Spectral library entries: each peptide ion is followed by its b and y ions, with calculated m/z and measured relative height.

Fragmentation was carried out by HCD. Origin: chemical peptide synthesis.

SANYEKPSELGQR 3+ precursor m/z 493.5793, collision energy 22
159.076 : 21 b2; 175.119 : 1 y1; 180.603 : 1 y3^2
237.145 : 2 y4^2; 273.119 : 4 b3; 301.666 : 1 y5^2
303.178 : 1 y2; 347.164 : 1 b6^2; 360.199 : 11 y3
393.709 : 4 y7^2; 436.183 : 2 b4; 457.756 : 6 y8^2
473.283 : 5 y4; 503.727 : 1 b9^2; 522.278 : 17 y9^2
560.269 : 1 b10^2; 565.225 : 1 b5; 602.326 : 1 y5
603.809 : 32 y10^2; 652.810 : 7 b12^2; 660.831 : 100 y11^2
689.358 : 1 y6; 693.320 : 1 b6; 696.349 : 4 y12^2
786.410 : 9 y7; 877.405 : 1 b8; 914.505 : 1 y8
1006.448 : 2 b9; 1043.548 : 1 y9

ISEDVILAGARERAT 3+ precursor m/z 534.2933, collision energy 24
120.066 : 1 y1; 191.103 : 1 y2; 201.123 : 27 b2
330.166 : 1 b3; 347.204 : 1 y3; 352.196 : 1 y6^2
380.707 : 2 y7^2; 416.225 : 4 y8^2; 445.193 : 3 b4
472.767 : 10 y9^2; 476.246 : 1 y4; 529.309 : 25 y10^2
544.261 : 2 b5; 578.844 : 13 y11^2; 636.357 : 27 y12^2
657.345 : 1 b6; 700.878 : 71 y13^2; 705.889 : 1 b13^2
744.394 : 100 y14^2; 770.429 : 1 b7

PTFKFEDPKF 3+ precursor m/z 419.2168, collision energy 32
166.086 : 67 y1; 199.108 : 29 b2; 294.181 : 44 y2
346.176 : 8 b3; 391.234 : 100 y3; 433.208 : 18 b7^2
474.271 : 5 b4; 506.261 : 18 y4; 621.340 : 9 b5
635.304 : 6 y5; 782.372 : 13 y6; 865.409 : 13 b7
910.467 : 10 y7

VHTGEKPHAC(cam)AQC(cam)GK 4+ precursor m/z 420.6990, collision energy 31
147.113 : 17 y1; 204.134 : 40 y2; 237.135 : 100 b2
296.156 : 8 b8^3; 338.182 : 14 b3; 364.165 : 86 y3
373.178 : 4 b10^3; 443.730 : 13 b8^2; 466.197 : 16 y8^2
479.249 : 4 b9^2; 481.887 : 7 y13^3; 492.223 : 17 y4
514.724 : 20 y9^2; 524.246 : 14 b5; 527.573 : 32 y14^3
563.261 : 26 y5; 594.783 : 6 b11^2; 722.327 : 7 y13^2
723.291 : 19 y6; 794.328 : 8 y7

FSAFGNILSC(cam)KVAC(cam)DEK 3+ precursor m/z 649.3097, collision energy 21
147.113 : 6 y1; 235.108 : 37 b2; 276.155 : 7 y2
306.145 : 8 b3; 425.210 : 8 y7^2; 453.213 : 3 b4
548.742 : 9 y9^2; 613.305 : 4 b11^2; 661.826 : 3 y11^2
718.847 : 8 y12^2; 737.362 : 5 b7; 747.358 : 58 y13^2
820.892 : 58 y14^2; 856.411 : 100 y15^2; 899.927 : 39 y16^2

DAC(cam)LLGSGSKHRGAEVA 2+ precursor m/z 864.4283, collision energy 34
187.071 : 9 b2; 189.123 : 1 y2; 347.102 : 100 b3
460.186 : 25 b4; 549.786 : 3 y11^2; 573.270 : 4 b5
578.297 : 10 y12^2; 602.326 : 12 y6; 630.292 : 1 b6
634.839 : 13 y13^2; 641.820 : 3 b12^2; 670.330 : 1 b13^2
691.381 : 9 y14^2; 705.849 : 2 b14^2; 739.385 : 19 y7
770.370 : 12 b15^2; 771.396 : 10 y15^2; 806.915 : 6 y16^2
819.904 : 10 b16^2; 867.480 : 8 y8; 954.512 : 7 y9
1011.533 : 18 y10; 1098.565 : 18 y11; 1155.587 : 79 y12
1268.671 : 34 y13; 1381.755 : 6 y14

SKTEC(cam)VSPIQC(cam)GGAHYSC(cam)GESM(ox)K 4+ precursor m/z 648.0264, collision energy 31
147.113 : 7 y1; 216.134 : 11 b2; 303.631 : 16 b5^2
317.182 : 8 b3; 381.180 : 26 y3; 396.681 : 33 b7^2
445.208 : 36 b8^2; 599.917 : 47 y16^3; 606.255 : 29 b5
628.927 : 21 y17^3; 650.258 : 53 y12^2; 705.324 : 42 b6
730.274 : 100 y13^2; 792.356 : 89 b7; 794.303 : 76 y14^2
814.307 : 15 y7; 850.845 : 35 y15^2; 899.371 : 77 y16^2
942.887 : 26 y17^2; 977.370 : 16 y8; 1002.492 : 25 b9

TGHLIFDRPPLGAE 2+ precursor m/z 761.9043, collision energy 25
148.060 : 28 y1; 219.098 : 6 y2; 296.135 : 67 b3
409.219 : 74 b4; 522.303 : 62 b5; 583.309 : 20 y6
614.340 : 6 y11^2; 624.348 : 16 b11^2; 652.859 : 13 b12^2
669.372 : 13 b6; 682.870 : 72 y12^2; 688.378 : 32 b13^2
739.410 : 22 y7; 784.399 : 9 b7; 854.437 : 19 y8
940.500 : 14 b8; 1001.505 : 100 y9; 1114.589 : 70 y10
1227.673 : 35 y11

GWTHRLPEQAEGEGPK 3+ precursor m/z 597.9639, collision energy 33
147.113 : 18 y1; 244.108 : 40 b2; 244.166 : 18 y2
301.187 : 37 y3; 319.662 : 10 b5^2; 344.169 : 2 y7^2
345.156 : 3 b3; 376.204 : 11 b6^2; 424.730 : 3 b7^2
430.230 : 5 y4; 482.215 : 5 b4; 487.251 : 27 y5
489.251 : 15 b8^2; 521.246 : 16 y10^2; 553.281 : 18 b9^2
577.788 : 3 y11^2; 588.799 : 14 b10^2; 616.294 : 16 y6
638.316 : 18 b5; 653.320 : 7 b11^2; 655.839 : 26 y12^2
681.831 : 6 b12^2; 687.331 : 25 y7; 724.368 : 66 y13^2
746.352 : 7 b13^2; 751.400 : 11 b6; 774.892 : 100 y14^2
815.389 : 12 y8; 944.432 : 5 y9; 977.495 : 4 b8
1041.485 : 10 y10; 1154.569 : 3 y11

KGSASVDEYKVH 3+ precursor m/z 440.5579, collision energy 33
137.081 : 3 b3^2; 156.077 : 100 y1; 186.124 : 2 b2
192.124 : 1 y3^2; 255.145 : 26 y2; 273.156 : 2 b3
273.655 : 10 y4^2; 338.177 : 2 y5^2; 344.193 : 7 b4
383.240 : 18 y3; 387.685 : 1 b8^2; 395.690 : 9 y6^2
431.225 : 29 b5; 445.224 : 3 y7^2; 488.740 : 4 y8^2
524.259 : 4 y9^2; 530.293 : 10 b6; 546.303 : 19 y4
567.775 : 1 y10^2; 582.798 : 2 b11^2; 596.286 : 6 y11^2
645.320 : 13 b7; 675.346 : 9 y5; 774.363 : 4 b8
790.373 : 19 y6; 889.441 : 2 y7; 937.426 : 2 b9
976.473 : 3 y8